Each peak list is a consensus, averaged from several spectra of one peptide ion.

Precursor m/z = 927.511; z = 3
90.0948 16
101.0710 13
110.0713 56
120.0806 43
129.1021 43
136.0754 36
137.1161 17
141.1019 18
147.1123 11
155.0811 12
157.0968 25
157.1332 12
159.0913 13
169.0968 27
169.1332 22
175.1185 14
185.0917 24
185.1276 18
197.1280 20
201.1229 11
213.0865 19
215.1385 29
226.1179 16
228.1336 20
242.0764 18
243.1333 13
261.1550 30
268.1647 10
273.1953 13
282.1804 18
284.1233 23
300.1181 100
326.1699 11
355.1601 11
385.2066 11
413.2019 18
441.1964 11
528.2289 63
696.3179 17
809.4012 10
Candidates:
1. ELLPPVALLEK[Label:13C(6)15N(2)]FPATENAANTVAHAR (confidence 0.60)
Peak assignments: imm H 110.0713 | imm F 120.0806 | y1 175.1185 | a2 215.1385 | b2 243.1333

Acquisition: Taxonomy: Escherichia coli. Peptide fragmentation: HCD.